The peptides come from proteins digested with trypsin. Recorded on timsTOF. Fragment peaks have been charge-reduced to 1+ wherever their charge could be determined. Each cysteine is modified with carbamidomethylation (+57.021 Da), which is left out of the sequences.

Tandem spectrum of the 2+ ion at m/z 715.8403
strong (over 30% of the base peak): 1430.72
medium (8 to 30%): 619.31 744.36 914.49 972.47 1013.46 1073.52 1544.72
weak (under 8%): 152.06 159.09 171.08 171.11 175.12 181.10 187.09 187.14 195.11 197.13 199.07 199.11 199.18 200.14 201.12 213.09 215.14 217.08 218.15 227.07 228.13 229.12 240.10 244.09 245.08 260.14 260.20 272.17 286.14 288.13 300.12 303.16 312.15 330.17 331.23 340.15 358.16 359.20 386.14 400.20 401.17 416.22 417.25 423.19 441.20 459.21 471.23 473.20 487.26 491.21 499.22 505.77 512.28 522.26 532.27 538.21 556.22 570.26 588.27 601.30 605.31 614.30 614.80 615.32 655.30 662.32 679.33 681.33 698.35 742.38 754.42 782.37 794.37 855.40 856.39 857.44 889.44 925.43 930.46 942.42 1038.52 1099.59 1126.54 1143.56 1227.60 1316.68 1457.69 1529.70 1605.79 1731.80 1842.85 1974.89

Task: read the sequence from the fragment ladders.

The precursor has m/z 715.8403 and charge 2+, which gives a neutral mass of 1429.666 Da.

y ions: C-terminus first, starting mass water plus a proton (19.018):
y1 175.12: +156.10 = R
y2 272.17: +97.05 = P
y3 359.20: +87.03 = S
y4 416.22: +57.02 = G
y5 487.26: +71.04 = A
y6 615.32: +128.06 = Q
y7 744.36: +129.04 = E
y8 857.44: +113.08 = L/I
y9 972.47: +115.03 = D
y10 1073.52: +101.05 = T
Mass difference, last y ion to MH+: 357.15 = an unassigned stretch

Start at 1.007 (a proton) and follow the b series from the N-terminus:
b2 245.08: +244.07 = maybe D + E, or M(+15.99) + P; order not shown
b3 358.16: +113.08 = L/I
b4 459.21: +101.05 = T

Partial sequence: [gap 244.07]LTDLEQAGSPR. L is written for L/I.

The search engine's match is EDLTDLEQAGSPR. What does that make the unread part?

244.07 = ED (calculated 244.070)
The whole peptide comes to 1429.669 Da, against 1429.666 measured.

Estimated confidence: firm, 99%
Peak labels: 175.12: y1 | 272.17: y2 | 359.20: y3 | 416.22: y4 | 487.26: y5 | 615.32: y6 | 744.36: y7 | 857.44: y8 | 972.47: y9 | 1073.52: y10 | 245.08: b2 | 358.16: b3 | 459.21: b4 | 227.07: b2-H2O | 340.15: b3-H2O | 441.20: b4-H2O | 556.22: b5-H2O | 217.08: a2 | 330.17: a3